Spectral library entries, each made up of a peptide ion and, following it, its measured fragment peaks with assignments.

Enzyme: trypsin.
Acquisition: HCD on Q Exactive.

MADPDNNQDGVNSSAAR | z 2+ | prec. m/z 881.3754
(104.053,0.161) (imm(M))
(175.090,0.139) (a2)
(175.119,0.152) (y1)
(203.084,0.055) (b2)
(213.087,0.111) (int. DP)
(246.156,0.159) (y2)
(301.482,0.056)
(301.521,0.099)
(317.194,0.062) (y3)
(318.114,0.235) (b3)
(327.130,0.142) (int. PDN)
(328.115,0.056) (int. DPD)
(404.223,0.162) (y4)
(441.175,0.057) (int. PDNN)
(442.159,0.041) (int. DPDN)
(491.263,0.216) (y5)
(605.301,0.496) (y6)
(667.228,0.039)
(684.262,0.056) (int. PDNNQD)
(713.827,0.050) (y14-H2O++)
(714.317,0.307) (y14-NH3++)
(722.687,0.050)
(722.826,1.000) (y14++)
(758.278,0.046) (b7)
(761.392,0.526) (y8)
(763.315,0.041)
(771.824,0.126) (y15-NH3++)
(780.342,0.105) (y15++)
(792.862,0.157)
(863.395,0.168)
(864.368,0.131)
(869.307,0.047) (b8-NH3)
(872.862,0.177) (parent-NH3++)
(876.416,0.502) (y9)
(1004.481,0.255) (y10)
(1058.551,0.201)
(1118.512,0.262) (y11)
(1232.565,0.270) (y12)
(1347.575,0.121) (y13)
(1444.640,0.203) (y14)
Posterior probability: 0.99

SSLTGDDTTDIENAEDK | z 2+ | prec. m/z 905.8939
(147.113,0.061) (y1)
(159.077,0.063) (int. TG)
(175.071,0.172) (b2)
(214.886,0.155)
(215.139,0.185) (int. LT)
(262.140,0.249) (y2)
(270.145,0.653) (b3-H2O)
(274.104,0.052) (int. TGD)
(288.156,0.187) (b3)
(301.488,0.123)
(315.132,0.054) (int. ENA)
(371.190,0.132) (b4-H2O)
(389.133,0.157) (int. TGDD)
(389.201,0.315) (b4)
(391.182,0.137) (y3)
(462.220,0.279) (y4)
(472.170,0.052)
(576.266,0.391) (y5)
(613.243,0.065)
(627.297,0.087)
(687.281,0.055)
(705.307,0.507) (y6)
(753.824,0.056)
(760.306,0.079)
(762.330,0.058) (y14++)
(818.390,0.293) (y7)
(819.367,0.075)
(888.395,0.082)
(896.882,0.055) (parent-H2O++)
(933.422,0.332) (y8)
(1034.463,0.444) (y9)
(1135.511,0.375) (y10)
(1250.538,0.334) (y11)
(1365.577,0.307) (y12)
(1366.556,0.088)
(1404.551,0.067)
(1405.587,0.067)
(1422.587,1.000) (y13)
(1523.639,0.505) (y14)
(1524.614,0.272)
Posterior probability: 0.99

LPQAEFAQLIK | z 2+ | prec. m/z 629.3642
(101.072,0.157) (imm(Q))
(110.072,0.114)
(120.081,0.383) (imm(F))
(129.103,0.158) (y1-H2O)
(130.087,0.136) (y1-NH3)
(136.076,0.219)
(147.113,0.291) (y1)
(155.118,0.108)
(159.092,0.142)
(173.129,0.190)
(175.119,0.135)
(183.113,0.124)
(183.149,0.182) (a2)
(200.140,0.381)
(201.124,0.413)
(211.144,0.112) (b2)
(213.099,0.104)
(226.119,0.301)
(228.135,0.247)
(229.118,0.112)
(260.198,0.126) (y2)
(298.140,0.203)
(327.203,0.160)
(411.225,0.124)
(470.182,1.000)
(531.251,0.114)
(564.310,0.155) (y10-NH3++)
(572.823,0.692) (y10++)
(583.265,0.105)
(656.399,0.271)
(719.448,0.121) (y6)
(730.331,0.135)
(829.402,0.127)
(848.494,0.136) (y7)
(885.446,0.148) (b8)
(900.496,0.396)
(919.525,0.439) (y8)
(931.528,0.206)
(1030.580,0.218)
(1047.578,0.233) (y9)
Posterior probability: 0.99

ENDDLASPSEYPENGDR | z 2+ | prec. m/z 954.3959
(129.272,0.031)
(175.120,0.101) (y1)
(214.864,0.029)
(226.082,0.066) (b2-H2O)
(230.077,0.024) (int. ND)
(272.089,0.050)
(301.496,0.063)
(341.110,0.076) (b3-H2O)
(345.104,0.083) (int. NDD)
(347.167,0.025) (y3)
(359.121,0.025) (b3)
(410.131,0.030)
(439.111,0.027)
(456.137,0.245) (b4-H2O)
(457.132,0.070)
(458.186,0.026) (int. NDDL)
(461.212,0.061) (y4)
(474.146,0.088) (b4)
(529.226,0.022)
(541.230,0.078)
(559.237,0.058) (a5)
(569.220,0.085) (b5-H2O)
(587.226,0.070) (b5)
(613.239,0.023)
(640.255,0.062) (b6-H2O)
(658.281,0.024)
(687.307,0.467) (y6)
(727.283,0.057) (b7-H2O)
(745.302,0.031) (b7)
(850.371,0.214) (y7)
(979.397,0.054)
(1066.440,0.077) (y9)
(1145.466,0.024)
(1146.466,0.034) (y10-NH3)
(1163.498,1.000) (y10)
(1250.528,0.568) (y11)
(1321.567,0.319) (y12)
(1323.550,0.079)
(1434.664,0.021) (y13)
(1435.655,0.024) (y13 isotope)
Posterior probability: 0.99